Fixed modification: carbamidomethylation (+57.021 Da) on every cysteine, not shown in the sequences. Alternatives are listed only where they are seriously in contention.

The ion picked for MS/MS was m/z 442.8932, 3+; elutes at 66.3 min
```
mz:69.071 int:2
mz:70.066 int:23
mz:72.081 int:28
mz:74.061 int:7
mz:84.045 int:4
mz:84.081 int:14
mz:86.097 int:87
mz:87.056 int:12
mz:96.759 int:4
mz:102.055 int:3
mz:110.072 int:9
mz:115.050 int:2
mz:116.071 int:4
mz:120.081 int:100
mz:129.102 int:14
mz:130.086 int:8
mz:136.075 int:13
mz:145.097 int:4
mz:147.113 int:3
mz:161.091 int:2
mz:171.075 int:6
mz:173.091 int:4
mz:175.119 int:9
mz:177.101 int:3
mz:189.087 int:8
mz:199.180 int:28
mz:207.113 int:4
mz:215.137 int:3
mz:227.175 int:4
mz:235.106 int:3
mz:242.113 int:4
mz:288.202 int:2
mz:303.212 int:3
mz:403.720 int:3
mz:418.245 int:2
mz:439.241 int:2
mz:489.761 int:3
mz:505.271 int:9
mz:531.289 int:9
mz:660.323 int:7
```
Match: GGFSTATSISDRK
How sure: high
Modifications: none | Monoisotopic mass: 1325.6575 Da | Matched intensity: 65% | Backbone bonds with an ion: 8 of 12 | Source protein: Uncharacterized protein (TRIADDRAFT_54404, B3RRX9) | Residues: 75-87 | Measured neutral mass: 1325.658 Da | Stretches of unproven order: F3-S4, T7-I9
Marked peaks:
```
mz:69.071 int:2 unknown
mz:70.066 int:23 unknown
mz:72.081 int:28 unknown
mz:74.061 int:7 y1^2+
mz:84.045 int:4 unknown
mz:84.081 int:14 K-17 immonium
mz:86.097 int:87 L/I immonium
mz:87.056 int:12 a2
mz:96.759 int:4 unknown
mz:102.055 int:3 unknown
mz:110.072 int:9 unknown
mz:115.050 int:2 b2
mz:116.071 int:4 unknown
mz:120.081 int:100 F immonium
mz:129.102 int:14 y1-18
mz:130.086 int:8 y1-17
mz:136.075 int:13 unknown
mz:145.097 int:4 TA-28 internal
mz:147.113 int:3 y1
mz:161.091 int:2 ST-28 internal
mz:171.075 int:6 ST-18 internal
mz:173.091 int:4 TA internal
mz:175.119 int:9 unknown
mz:177.101 int:3 unknown
mz:189.087 int:8 ST internal
mz:199.180 int:28 unknown
mz:207.113 int:4 FS-28 internal
mz:215.137 int:3 unknown
mz:227.175 int:4 unknown
mz:235.106 int:3 FS internal
mz:242.113 int:4 unknown
mz:288.202 int:2 unknown
mz:303.212 int:3 y2
mz:403.720 int:3 y7^2+
mz:418.245 int:2 y3
mz:439.241 int:2 y8^2+
mz:489.761 int:3 y9^2+
mz:505.271 int:9 y4
mz:531.289 int:9 unknown
mz:660.323 int:7 unknown
```

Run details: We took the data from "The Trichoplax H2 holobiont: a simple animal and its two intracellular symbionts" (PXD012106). Taxonomy: Trichoplax sp. H2. The sample was digested using trypsin. The peptide ions were fragmented by HCD; the mass spectrometer was Q Exactive.